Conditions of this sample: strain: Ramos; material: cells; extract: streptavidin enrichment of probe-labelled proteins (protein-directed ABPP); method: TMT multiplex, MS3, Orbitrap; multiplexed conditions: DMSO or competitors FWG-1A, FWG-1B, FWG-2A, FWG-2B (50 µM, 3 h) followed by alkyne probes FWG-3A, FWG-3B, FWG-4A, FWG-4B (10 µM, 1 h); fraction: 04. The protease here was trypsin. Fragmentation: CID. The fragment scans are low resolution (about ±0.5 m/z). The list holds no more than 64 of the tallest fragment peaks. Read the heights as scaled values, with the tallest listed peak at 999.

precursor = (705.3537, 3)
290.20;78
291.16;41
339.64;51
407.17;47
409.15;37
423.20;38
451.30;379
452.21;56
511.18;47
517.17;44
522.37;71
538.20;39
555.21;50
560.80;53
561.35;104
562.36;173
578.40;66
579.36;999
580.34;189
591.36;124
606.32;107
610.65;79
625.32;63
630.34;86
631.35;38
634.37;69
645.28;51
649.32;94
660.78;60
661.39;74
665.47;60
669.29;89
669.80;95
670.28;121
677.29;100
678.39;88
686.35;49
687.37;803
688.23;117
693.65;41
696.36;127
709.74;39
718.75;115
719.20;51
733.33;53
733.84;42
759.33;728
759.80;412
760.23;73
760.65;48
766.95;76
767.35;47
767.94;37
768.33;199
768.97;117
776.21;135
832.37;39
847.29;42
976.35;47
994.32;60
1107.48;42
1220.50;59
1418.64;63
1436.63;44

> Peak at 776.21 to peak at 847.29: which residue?
Between the peaks lies a gap of 71.08, matching alanine (A), for which the residue mass is 71.04.

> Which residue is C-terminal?
Residue: lysine (K).

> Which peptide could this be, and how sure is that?
TDSDEEVAM(+15.99)LLDTVQK(+304.21)
Est. probability: 99%
Could also be: none in contention

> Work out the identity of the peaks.
290.20 (y2²⁺), 451.30 (y1), 452.21 (y1+i), 560.80 (y7²⁺), 561.35 (y2-H2O), 562.36 (y2-NH3), 579.36 (y2), 580.34 (y2+i), 610.65 (b11²⁺), 625.32 (y8-H2O²⁺), 634.37 (y8²⁺), 670.28 (y9²⁺), 677.29 (b6), 678.39 (y3), 709.74 (b13-H2O²⁺), 718.75 (b13²⁺), 759.33 (b14-H2O²⁺), 768.33 (b14²⁺), 776.21 (b7), 832.37 (b15²⁺), 847.29 (b8), 976.35 (b9-H2O), 994.32 (b9), 1107.48 (b10), 1220.50 (b11), 1418.64 (b13-H2O), 1436.63 (b13)